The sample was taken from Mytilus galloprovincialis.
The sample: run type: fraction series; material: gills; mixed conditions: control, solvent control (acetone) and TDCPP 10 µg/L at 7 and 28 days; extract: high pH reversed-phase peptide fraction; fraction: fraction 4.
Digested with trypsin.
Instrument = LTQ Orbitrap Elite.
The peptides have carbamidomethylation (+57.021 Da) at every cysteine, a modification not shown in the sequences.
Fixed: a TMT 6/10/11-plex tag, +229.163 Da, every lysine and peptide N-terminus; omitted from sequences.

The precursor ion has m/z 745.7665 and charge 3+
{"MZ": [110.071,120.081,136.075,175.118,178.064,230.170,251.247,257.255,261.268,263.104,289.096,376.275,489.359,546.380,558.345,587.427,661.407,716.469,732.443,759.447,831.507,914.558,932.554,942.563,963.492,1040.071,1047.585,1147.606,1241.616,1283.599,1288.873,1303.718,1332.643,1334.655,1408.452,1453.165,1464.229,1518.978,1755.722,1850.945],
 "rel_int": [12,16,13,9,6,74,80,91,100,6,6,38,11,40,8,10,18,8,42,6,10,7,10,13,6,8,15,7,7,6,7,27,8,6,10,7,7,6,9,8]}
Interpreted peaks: y_1 +K at 376.275; y_2 +L at 489.359; y_3 +G at 546.380; y_4 +D at 661.407; y_5 +A at 732.443; y_6 +V at 831.507; y_7 +T at 932.554; y_8 +D at 1047.585; b_1 +K at 587.427; b_2 +E at 716.469; b_4 +PE at 942.563; b_7 +VFD at 1303.718; F immonium at 120.081; whole tag at 230.170
Best hit: KEPEVFDTVADGLK [0.99]
PTMs: only the fixed ones; Formula: C93[13C]12H170N19[15N]3O30; Precursor mass error: +0.4 ppm; Cleavages seen: 11 of 13; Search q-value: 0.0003; From protein: EH domain-containing protein 1 (MGAL_10B058689, A0A8B6F5B6); Organism: Mytilus galloprovincialis; Residues whose order the peaks leave open: P3-E4, V5-F6